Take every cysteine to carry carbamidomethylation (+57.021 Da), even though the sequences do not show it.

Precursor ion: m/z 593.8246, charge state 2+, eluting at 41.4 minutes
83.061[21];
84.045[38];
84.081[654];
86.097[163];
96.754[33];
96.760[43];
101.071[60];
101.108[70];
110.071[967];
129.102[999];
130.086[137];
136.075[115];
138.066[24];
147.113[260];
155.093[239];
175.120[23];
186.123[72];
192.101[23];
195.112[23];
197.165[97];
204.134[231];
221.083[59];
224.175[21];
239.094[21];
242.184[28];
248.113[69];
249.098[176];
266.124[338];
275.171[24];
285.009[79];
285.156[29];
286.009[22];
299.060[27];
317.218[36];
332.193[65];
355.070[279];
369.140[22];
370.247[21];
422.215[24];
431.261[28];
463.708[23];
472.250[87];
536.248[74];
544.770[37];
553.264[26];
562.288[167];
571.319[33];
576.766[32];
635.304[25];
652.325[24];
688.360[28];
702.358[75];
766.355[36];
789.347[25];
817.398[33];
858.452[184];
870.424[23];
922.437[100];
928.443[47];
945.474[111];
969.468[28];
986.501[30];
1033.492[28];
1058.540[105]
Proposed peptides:
- KIQEQENLGK, secure, 99%
Molecular formula: C50H87N15O18
Theoretical neutral mass: 1185.6354 Da
Error: -0.6 ppm
Bond coverage: 8 of 9
Protein: Intraflagellar transport protein 81 homolog (TRIADDRAFT_19806, B3RM19)
Ions assigned: [(129.102, "y1-H2O"), (84.081, "immonium K-NH3"), (147.113, "y1"), (204.134, "y2"), (86.097, "immonium L/I"), (130.086, "y1-NH3"), (945.474, "y8"), (1058.540, "y9"), (186.123, "y2-H2O"), (101.108, "a1"), (101.071, "immonium Q"), (928.443, "y8-NH3"), (84.045, "immonium E-H2O"), (317.218, "y3"), (817.398, "y7"), (431.261, "y4"), (242.184, "b2"), (688.360, "y6"), (870.424, "b7"), (370.247, "b3"), (224.175, "b2-H2O")]

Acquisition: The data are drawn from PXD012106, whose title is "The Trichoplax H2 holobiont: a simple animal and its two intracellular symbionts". Sample from Trichoplax sp. H2. The enzyme used for digestion was trypsin. The instrument in this experiment was Q Exactive; ions were fragmented by HCD.